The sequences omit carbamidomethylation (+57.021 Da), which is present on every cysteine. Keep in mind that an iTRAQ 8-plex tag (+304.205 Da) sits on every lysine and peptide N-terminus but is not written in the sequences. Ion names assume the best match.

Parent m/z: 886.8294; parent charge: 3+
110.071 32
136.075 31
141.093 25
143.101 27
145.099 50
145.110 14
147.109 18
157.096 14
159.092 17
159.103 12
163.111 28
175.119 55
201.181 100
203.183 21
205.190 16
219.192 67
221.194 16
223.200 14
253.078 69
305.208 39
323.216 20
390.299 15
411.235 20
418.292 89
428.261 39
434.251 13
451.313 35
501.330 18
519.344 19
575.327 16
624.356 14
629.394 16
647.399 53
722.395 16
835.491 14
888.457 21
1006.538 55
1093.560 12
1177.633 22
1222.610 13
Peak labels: 175.119 [y1 +R]; 428.261 [y4 +PGV]; 575.327 [y5 +F]; 722.395 [y6 +F]; 835.491 [y7 +L]; 1093.560 [y9 +EE]; 1222.610 [y10 +E]; 1006.538 [y14++]; 418.292 [b1 +L]; 519.344 [b2 +T]; 647.399 [b3 +Q]; 411.235 [y4-NH3]; 501.330 [b2-H2O]; 629.394 [b3-H2O]; 390.299 [a1]; 157.096 [GV internal]; 136.075 [immonium Y]
Candidate sequences:
- LTQPPYKEEELFFPGVR (prob. 0.99)
Chemical formula: C111[13C]14H192N28[15N]2O33 | Monoisotopic mass: 2657.4678 Da | Bonds covered: 10 of 16 | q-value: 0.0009

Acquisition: Sample: Penaeus vannamei. Sample conditions: material: hepatopancreas; treatment: white spot syndrome virus infection; time: 12 h post infection. Protein cleavage by trypsin. Acquired on Q Exactive HF.